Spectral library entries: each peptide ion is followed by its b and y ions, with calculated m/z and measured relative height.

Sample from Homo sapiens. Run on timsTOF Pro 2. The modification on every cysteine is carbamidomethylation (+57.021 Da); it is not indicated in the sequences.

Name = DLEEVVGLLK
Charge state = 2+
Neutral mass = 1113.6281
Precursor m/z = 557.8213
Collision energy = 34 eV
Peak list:
> 229.118 (67) b2
> 260.197 (46) y2
> 358.161 (41) b3
> 430.302 (82) y4
> 529.371 (17) y5
> 586.272 (37) b5
> 628.439 (66) y6
> 685.340 (50) b6
> 742.362 (31) b7
> 757.482 (53) y7
> 886.524 (100) y8

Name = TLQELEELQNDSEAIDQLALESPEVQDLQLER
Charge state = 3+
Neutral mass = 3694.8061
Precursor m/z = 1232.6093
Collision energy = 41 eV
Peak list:
> 613.822 (68) y10²⁺
> 657.338 (17) y11²⁺
> 714.367 (75) b6
> 773.415 (40) y6
> 901.474 (67) y7
> 1084.552 (45) b9
> 1192.103 (75) y21²⁺
> 1226.638 (80) y10
> 1249.616 (100) y22²⁺
> 1313.670 (77) y11
> 1491.731 (47) y26²⁺

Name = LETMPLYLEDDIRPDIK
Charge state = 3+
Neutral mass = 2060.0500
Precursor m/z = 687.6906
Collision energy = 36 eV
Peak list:
> 243.134 (39) b2
> 260.197 (16) y2
> 344.182 (87) b3
> 371.235 (16) y6²⁺
> 375.224 (12) y3
> 472.277 (26) y4
> 475.222 (9) b4
> 486.261 (7) y8²⁺
> 572.275 (10) b5
> 607.325 (20) y10²⁺
> 628.378 (16) y5
> 685.359 (11) b6
> 688.856 (7) y11²⁺
> 741.462 (40) y6
> 745.398 (17) y12²⁺
> 793.925 (100) y13²⁺
> 795.398 (11) b13²⁺
> 848.422 (9) b7
> 856.489 (9) y7
> 859.445 (8) y14²⁺
> 909.969 (19) y15²⁺
> 971.516 (15) y8
> 974.490 (9) y16²⁺
> 1100.558 (23) y9
> 1213.642 (36) y10
> 1376.706 (9) y11
> 1489.790 (10) y12
> 1586.842 (12) y13
> 1589.788 (8) b13

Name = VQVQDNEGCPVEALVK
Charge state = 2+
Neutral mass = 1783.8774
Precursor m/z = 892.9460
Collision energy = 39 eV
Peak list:
> 228.134 (47) b2
> 246.181 (35) y2
> 327.203 (74) b3
> 359.265 (25) y3
> 430.302 (31) y4
> 455.261 (8) b4
> 559.345 (28) y5
> 570.288 (38) b5
> 658.413 (21) y6
> 684.331 (28) b6
> 755.466 (100) y7
> 813.374 (21) b7
> 870.395 (29) b8
> 915.497 (6) y8
> 972.518 (35) y9
> 1030.426 (20) b9
> 1101.561 (33) y10
> 1127.479 (26) b10
> 1215.604 (6) y11
> 1226.547 (9) b11
> 1330.631 (35) y12
> 1355.590 (19) b12
> 1426.627 (32) b13
> 1458.689 (36) y13
> 1539.711 (8) b14
> 1557.758 (26) y14

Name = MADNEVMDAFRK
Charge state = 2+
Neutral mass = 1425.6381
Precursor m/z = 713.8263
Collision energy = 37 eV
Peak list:
> 432.155 (66) b4
> 636.346 (77) y5
> 767.387 (100) y6
> 866.455 (91) y7
> 995.498 (16) y8

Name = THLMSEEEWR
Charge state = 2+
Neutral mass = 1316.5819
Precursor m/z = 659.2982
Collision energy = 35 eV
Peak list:
> 239.114 (31) b2
> 352.198 (27) b3
> 361.198 (47) y2
> 483.238 (51) b4
> 490.241 (24) y3
> 570.270 (28) b5
> 619.283 (39) y4
> 748.326 (21) y5
> 828.356 (20) b7
> 835.358 (37) y6
> 957.398 (22) b8
> 966.399 (70) y7
> 1079.483 (100) y8
> 1143.478 (33) b9

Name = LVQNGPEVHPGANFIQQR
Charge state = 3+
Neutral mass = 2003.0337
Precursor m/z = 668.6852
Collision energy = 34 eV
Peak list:
> 431.236 (92) y3
> 512.283 (88) b5
> 515.775 (88) y9²⁺
> 544.320 (70) y4
> 633.839 (73) y11²⁺
> 746.886 (66) y13²⁺
> 775.397 (100) y14²⁺
> 805.432 (90) y6
> 832.419 (76) y15²⁺
> 896.448 (90) y16²⁺
> 945.982 (52) y17²⁺
> 1030.543 (35) y9
> 1128.580 (52) b11
> 1167.602 (65) y10

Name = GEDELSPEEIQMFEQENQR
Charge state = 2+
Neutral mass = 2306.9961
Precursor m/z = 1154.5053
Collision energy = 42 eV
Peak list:
> 544.225 (70) b5
> 546.263 (77) y4
> 631.257 (44) b6
> 728.310 (38) b7
> 803.364 (100) y6
> 857.352 (56) b8
> 950.433 (30) y7
> 1081.473 (16) y8
> 1099.479 (16) b10
> 1227.538 (33) b11

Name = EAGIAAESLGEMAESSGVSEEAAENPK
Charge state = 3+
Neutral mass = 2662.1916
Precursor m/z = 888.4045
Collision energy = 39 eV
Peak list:
> 315.166 (100) y6²⁺
> 371.193 (80) b4
> 442.230 (53) b5
> 487.251 (65) y4
> 513.267 (48) b6
> 558.288 (65) y5
> 629.325 (58) y6
> 642.309 (54) b7
> 729.341 (34) b8
> 758.368 (42) y7
> 842.425 (31) b9
> 887.411 (50) y8
> 899.447 (8) b10
> 974.443 (45) y9
> 1028.490 (15) b11
> 1073.511 (7) y10
> 1130.532 (35) y11
> 1147.010 (39) y23²⁺
> 1159.530 (66) b12
> 1217.564 (48) y12
> 1230.567 (15) b13
> 1359.610 (34) b14
> 1433.639 (26) y14
> 1533.674 (7) b16

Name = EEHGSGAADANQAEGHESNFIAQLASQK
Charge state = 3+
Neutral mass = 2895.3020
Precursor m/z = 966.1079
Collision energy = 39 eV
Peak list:
> 362.203 (47) y3
> 396.151 (51) b3
> 540.205 (52) b5
> 668.263 (24) b7
> 745.420 (37) y7
> 845.838 (100) b17²⁺
> 854.328 (64) b9
> 889.354 (60) b18²⁺
> 925.365 (19) b10
> 1021.998 (57) y19²⁺
> 1076.452 (47) b21²⁺
> 1222.575 (53) y24²⁺
> 1251.086 (10) y25²⁺
> 1472.749 (62) y13

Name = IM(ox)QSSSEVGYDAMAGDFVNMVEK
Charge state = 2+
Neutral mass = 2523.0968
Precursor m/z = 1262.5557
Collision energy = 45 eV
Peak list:
> 375.224 (66) y3
> 389.185 (48) b3
> 476.217 (19) b4
> 506.264 (100) y4
> 620.307 (60) y5
> 650.281 (26) b6
> 719.376 (79) y6
> 779.324 (64) b7
> 866.444 (50) y7
> 878.392 (60) b8
> 935.414 (77) b9
> 981.471 (21) y8
> 1038.492 (42) y9
> 1098.477 (18) b10
> 1109.530 (22) y10
> 1213.504 (52) b11
> 1240.570 (25) y11
> 1284.541 (9) b12
> 1311.607 (67) y12
> 1415.582 (41) b13
> 1426.634 (27) y13
> 1646.719 (18) y15

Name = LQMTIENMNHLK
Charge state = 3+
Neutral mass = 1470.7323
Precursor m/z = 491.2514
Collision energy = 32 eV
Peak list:
> 397.256 (100) y3
> 474.238 (44) b4
> 511.299 (60) y4
> 642.339 (80) y5
> 756.382 (71) y6
> 885.425 (47) y7
> 998.509 (56) y8
> 1099.556 (38) y9

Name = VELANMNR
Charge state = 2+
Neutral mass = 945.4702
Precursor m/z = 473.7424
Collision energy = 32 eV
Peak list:
> 229.118 (23) b2
> 289.162 (34) y2
> 534.245 (36) y4
> 605.282 (100) y5
> 718.366 (50) y6
> 847.409 (15) y7

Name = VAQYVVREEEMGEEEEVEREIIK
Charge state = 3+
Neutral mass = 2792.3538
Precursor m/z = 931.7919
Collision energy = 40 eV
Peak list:
> 299.171 (52) b3
> 443.771 (100) y7²⁺
> 462.235 (54) b4
> 508.293 (74) y8²⁺
> 561.303 (37) b5
> 637.335 (45) y10²⁺
> 660.372 (67) b6
> 787.467 (63) y6
> 1015.578 (17) y8
> 1203.600 (17) b10
> 1211.047 (36) b20²⁺
> 1267.589 (39) b21²⁺
> 1312.131 (49) y21²⁺